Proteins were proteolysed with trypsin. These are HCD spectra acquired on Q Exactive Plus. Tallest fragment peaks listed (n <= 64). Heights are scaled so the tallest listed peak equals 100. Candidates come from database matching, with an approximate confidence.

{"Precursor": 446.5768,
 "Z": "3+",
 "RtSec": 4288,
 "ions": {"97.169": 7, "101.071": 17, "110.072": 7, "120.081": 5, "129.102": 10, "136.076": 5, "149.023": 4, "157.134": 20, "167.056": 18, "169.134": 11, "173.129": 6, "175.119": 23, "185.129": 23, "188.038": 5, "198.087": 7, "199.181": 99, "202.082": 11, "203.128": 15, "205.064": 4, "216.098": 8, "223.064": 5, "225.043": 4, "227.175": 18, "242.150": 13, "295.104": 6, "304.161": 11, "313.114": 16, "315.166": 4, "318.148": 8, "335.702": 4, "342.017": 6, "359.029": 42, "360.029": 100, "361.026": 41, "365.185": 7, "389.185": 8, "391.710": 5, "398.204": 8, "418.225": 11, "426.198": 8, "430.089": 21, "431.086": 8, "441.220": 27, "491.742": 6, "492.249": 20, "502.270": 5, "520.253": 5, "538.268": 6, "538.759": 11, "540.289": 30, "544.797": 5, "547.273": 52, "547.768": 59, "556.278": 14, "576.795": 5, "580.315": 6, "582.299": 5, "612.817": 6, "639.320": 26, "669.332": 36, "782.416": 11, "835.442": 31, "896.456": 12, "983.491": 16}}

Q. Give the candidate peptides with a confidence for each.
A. {"LIQSNLEVHER": "99%"}

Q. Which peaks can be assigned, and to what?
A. Imm-Q (101.071); Imm-H (110.072); y1 (175.119); int. QS-H2O (198.087); a2 (199.181); int. SN (202.082); int. QS (216.098); b2 (227.175); int. IQ (242.150); y2 (304.161); int. SNL (315.166); y6^2 (391.710); y3 (441.220); y8^2 (492.249); y4 (540.289); y9-H2O^2 (547.273); y9-NH3^2 (547.768); y9^2 (556.278); y10^2 (612.817); y5 (669.332); y6 (782.416); y7 (896.456); y8 (983.491)

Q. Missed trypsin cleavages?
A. There are none.

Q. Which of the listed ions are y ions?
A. y1, y2, y3, y4, y5, y6, y7, y8, y9 and y10.

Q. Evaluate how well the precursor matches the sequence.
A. The calculated m/z comes out at 446.5772, for an error of -1.0 ppm.